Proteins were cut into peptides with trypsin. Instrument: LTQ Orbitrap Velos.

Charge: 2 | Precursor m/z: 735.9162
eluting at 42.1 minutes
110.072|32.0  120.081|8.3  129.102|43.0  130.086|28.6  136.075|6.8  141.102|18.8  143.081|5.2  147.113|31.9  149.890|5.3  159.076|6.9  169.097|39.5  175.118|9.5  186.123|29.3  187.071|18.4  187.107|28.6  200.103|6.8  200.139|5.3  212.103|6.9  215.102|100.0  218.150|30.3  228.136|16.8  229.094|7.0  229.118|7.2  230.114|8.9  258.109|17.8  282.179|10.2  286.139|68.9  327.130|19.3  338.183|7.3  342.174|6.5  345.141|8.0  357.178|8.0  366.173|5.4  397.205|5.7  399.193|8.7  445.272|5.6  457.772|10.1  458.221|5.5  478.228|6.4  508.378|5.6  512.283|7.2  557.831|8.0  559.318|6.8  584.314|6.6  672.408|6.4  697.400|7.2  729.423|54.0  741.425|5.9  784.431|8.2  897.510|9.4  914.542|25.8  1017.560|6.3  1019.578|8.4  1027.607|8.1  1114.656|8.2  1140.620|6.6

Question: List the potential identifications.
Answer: VDAASLK(+57.02)GLNNLAK (fairly high)

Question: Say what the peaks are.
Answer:
m/z 147.113: y1 +K
m/z 218.150: y2 +A
m/z 445.272: y4 +NL
m/z 559.318: y5 +N
m/z 672.408: y6 +L
m/z 729.423: y7 +G
m/z 914.542: y8 +K(+57.02)
m/z 457.772: y8++
m/z 1114.656: y10 +SL
m/z 557.831: y10++
m/z 215.102: b2 +VD
m/z 286.139: b3 +A
m/z 357.178: b4 +A
m/z 129.102: y1-H2O
m/z 130.086: y1-NH3
m/z 200.139: y2-H2O
m/z 897.510: y8-NH3
m/z 187.107: a2
m/z 143.081: int AA
m/z 159.076: int AS
m/z 187.071: int DA
m/z 212.103: int AAS-H2O
m/z 228.136: int LN
m/z 229.094: int NN
m/z 230.114: int AAS
m/z 258.109: int DAA
m/z 342.174: int LNN
m/z 345.141: int DAAS